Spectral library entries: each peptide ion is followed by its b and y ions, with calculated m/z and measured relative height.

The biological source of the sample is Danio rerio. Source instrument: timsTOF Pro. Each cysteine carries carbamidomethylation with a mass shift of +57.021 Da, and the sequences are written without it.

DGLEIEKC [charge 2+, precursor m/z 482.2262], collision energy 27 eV
286.140 : 318 (b3) / 307.143 : 179 (y2)
415.182 : 191 (b4) / 436.186 : 999 (y3)
528.266 : 294 (b5) / 549.270 : 525 (y4)
657.309 : 225 (b6) / 678.313 : 144 (y5)
791.397 : 439 (y6)

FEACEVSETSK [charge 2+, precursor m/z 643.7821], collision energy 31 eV
234.145 : 284 (y2) / 277.118 : 590 (b2)
335.193 : 681 (y3) / 348.155 : 511 (b3)
464.235 : 443 (y4) / 508.186 : 511 (b4)
551.267 : 613 (y5) / 637.229 : 216 (b5)
650.336 : 818 (y6) / 736.297 : 102 (b6)
779.378 : 999 (y7) / 939.409 : 431 (y8)
1010.446 : 670 (y9) / 1139.489 : 102 (y10)

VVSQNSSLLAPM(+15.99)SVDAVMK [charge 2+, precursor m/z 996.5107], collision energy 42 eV
278.153 : 538 (y2) / 286.176 : 132 (b3)
377.222 : 110 (y3) / 414.235 : 450 (b4)
448.259 : 527 (y4) / 528.278 : 285 (b5)
563.286 : 999 (y5) / 615.310 : 340 (b6)
702.342 : 285 (b7) / 749.386 : 99 (y7)
815.426 : 417 (b8) / 896.422 : 483 (y8)
928.510 : 768 (b9) / 993.474 : 615 (y9)
999.547 : 505 (b10) / 1064.511 : 714 (y10)
1177.596 : 241 (y11) / 1243.635 : 99 (b12)
1290.680 : 99 (y12) / 1464.744 : 99 (y14)

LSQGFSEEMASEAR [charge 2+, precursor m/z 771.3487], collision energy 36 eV
246.156 : 598 (y2) / 329.182 : 373 (b3)
375.199 : 224 (y3) / 386.203 : 458 (b4)
462.231 : 486 (y4) / 533.268 : 887 (y5)
533.272 : 999 (b5) / 620.304 : 411 (b6)
664.308 : 383 (y6) / 749.346 : 224 (b7)
793.351 : 514 (y7) / 878.389 : 261 (b8)
922.393 : 215 (y8) / 1009.425 : 355 (y9)
1009.430 : 598 (b9) / 1156.494 : 187 (y10)
1213.515 : 401 (y11)

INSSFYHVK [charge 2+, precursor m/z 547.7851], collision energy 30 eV
228.134 : 307 (b2) / 246.181 : 208 (y2)
315.166 : 594 (b3) / 383.240 : 821 (y3)
546.303 : 633 (y4) / 549.267 : 376 (b5)
693.372 : 653 (y5) / 780.404 : 653 (y6)
849.389 : 228 (b7) / 867.436 : 999 (y7)
948.457 : 425 (b8) / 981.479 : 851 (y8)

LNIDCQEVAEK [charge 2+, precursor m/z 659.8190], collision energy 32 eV
228.134 : 999 (b2) / 276.155 : 300 (y2)
341.218 : 316 (b3) / 347.193 : 658 (y3)
446.261 : 516 (y4) / 456.245 : 799 (b4)
575.304 : 166 (y5) / 616.276 : 333 (b5)
703.362 : 350 (y6) / 744.334 : 166 (b6)
863.393 : 624 (y7) / 873.377 : 100 (b7)
972.445 : 200 (b8) / 978.420 : 658 (y8)
1091.504 : 316 (y9) / 1205.547 : 441 (y10)

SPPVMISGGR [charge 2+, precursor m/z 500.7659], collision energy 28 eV
282.145 : 180 (b3) / 289.162 : 151 (y3)
376.194 : 205 (y4) / 381.213 : 263 (b4)
489.278 : 171 (y5) / 512.254 : 112 (b5)
620.318 : 775 (y6) / 625.338 : 127 (b6)
712.370 : 288 (b7) / 719.387 : 297 (y7)
816.440 : 999 (y8)

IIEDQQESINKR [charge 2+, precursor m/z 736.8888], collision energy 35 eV
227.175 : 569 (b2) / 303.214 : 440 (y2)
356.218 : 410 (b3) / 417.257 : 679 (y3)
471.245 : 450 (b4) / 530.341 : 380 (y4)
599.304 : 190 (b5) / 617.373 : 759 (y5)
727.362 : 390 (b6) / 746.416 : 999 (y6)
856.405 : 330 (b7) / 874.474 : 759 (y7)
943.437 : 370 (b8) / 1002.533 : 200 (y8)
1056.521 : 420 (b9) / 1117.560 : 490 (y9)
1246.602 : 240 (y10)

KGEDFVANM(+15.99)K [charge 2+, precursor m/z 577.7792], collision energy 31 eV
294.148 : 533 (y2) / 315.166 : 577 (b3)
408.191 : 710 (y3) / 430.193 : 111 (b4)
479.228 : 999 (y4) / 577.262 : 400 (b5)
578.297 : 721 (y5) / 676.330 : 810 (b6)
725.365 : 322 (y6) / 747.367 : 244 (b7)
840.392 : 111 (y7) / 861.410 : 488 (b8)
969.435 : 444 (y8) / 1008.445 : 122 (b9)
1026.456 : 655 (y9)